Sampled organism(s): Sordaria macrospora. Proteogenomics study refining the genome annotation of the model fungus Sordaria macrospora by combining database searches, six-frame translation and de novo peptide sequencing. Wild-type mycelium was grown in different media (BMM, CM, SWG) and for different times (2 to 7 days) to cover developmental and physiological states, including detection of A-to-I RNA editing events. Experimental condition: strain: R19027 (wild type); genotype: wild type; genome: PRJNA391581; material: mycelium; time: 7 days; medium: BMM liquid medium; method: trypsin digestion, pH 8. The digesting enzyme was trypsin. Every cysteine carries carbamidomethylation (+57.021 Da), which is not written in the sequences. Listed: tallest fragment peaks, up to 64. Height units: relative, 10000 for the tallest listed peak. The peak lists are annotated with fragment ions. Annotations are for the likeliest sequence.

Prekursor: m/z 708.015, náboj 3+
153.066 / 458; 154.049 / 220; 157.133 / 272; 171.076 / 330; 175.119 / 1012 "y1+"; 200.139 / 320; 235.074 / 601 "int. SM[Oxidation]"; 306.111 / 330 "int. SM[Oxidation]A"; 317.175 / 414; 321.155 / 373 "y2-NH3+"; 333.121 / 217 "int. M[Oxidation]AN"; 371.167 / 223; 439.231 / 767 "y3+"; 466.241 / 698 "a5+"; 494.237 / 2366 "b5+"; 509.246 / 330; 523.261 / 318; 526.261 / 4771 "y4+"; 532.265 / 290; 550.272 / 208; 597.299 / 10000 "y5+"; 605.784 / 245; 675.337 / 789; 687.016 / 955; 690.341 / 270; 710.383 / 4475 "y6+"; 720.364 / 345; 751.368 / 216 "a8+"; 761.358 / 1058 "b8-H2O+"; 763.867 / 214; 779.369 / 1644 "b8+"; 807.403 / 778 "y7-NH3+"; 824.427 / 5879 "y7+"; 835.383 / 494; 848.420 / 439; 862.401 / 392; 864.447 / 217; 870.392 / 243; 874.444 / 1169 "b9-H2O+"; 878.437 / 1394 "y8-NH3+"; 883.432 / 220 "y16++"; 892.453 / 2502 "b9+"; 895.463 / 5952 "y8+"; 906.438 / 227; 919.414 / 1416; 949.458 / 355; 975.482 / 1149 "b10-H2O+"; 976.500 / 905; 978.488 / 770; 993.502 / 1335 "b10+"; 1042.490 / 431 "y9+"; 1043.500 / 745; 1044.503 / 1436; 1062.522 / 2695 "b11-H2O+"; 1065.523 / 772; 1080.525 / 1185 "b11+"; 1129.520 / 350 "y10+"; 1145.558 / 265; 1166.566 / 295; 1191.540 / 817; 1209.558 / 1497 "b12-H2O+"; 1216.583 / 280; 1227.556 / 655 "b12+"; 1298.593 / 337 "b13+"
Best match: LGADHPSTLTSM[Oxidation]ANLASTYR
Certainty: 99%
PTMs: oxidation on M12 | Chemical formula: C89H144N26O32S | Calculated mass: 2121.0161 Da | Explained intensity: 78% | Bond coverage: 13 of 19 | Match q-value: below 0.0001 | Neutral mass: 2121.023 Da